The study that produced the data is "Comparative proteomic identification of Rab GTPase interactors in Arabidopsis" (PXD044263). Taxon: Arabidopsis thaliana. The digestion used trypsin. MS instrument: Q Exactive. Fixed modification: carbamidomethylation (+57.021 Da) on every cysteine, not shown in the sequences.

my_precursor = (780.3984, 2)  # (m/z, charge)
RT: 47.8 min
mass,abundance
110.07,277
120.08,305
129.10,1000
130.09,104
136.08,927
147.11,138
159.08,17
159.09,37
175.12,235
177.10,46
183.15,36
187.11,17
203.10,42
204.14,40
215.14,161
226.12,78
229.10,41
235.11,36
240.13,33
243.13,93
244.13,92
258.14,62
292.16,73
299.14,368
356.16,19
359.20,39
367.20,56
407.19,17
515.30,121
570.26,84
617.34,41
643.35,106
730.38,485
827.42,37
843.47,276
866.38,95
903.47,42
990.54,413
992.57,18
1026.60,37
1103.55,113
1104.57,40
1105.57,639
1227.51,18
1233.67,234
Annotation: y(2) = 203.10, y(3) = 359.20, y(5) = 515.30, y(6) = 643.35, y(7) = 730.38, y(8) = 843.47, y(9) = 990.54, y(10) = 1105.57, y(11) = 1233.67, y(11)++ = 617.34, b(4) = 570.26, b(6)-NH3++ = 407.19, a(2) = 299.14, int. KD = 244.13, int. YK = 292.16, F immonium = 120.08, Y immonium = 136.08
Assignment: YYKDFLSQGVRPS 0.99
Mods: none; Molecular formula: C72H106N18O21; Matched intensity: 59%; Bonds covered: 9 of 12; Measured neutral mass: 1558.782 Da; Residues the ladder does not order: G9-V10, P12-S13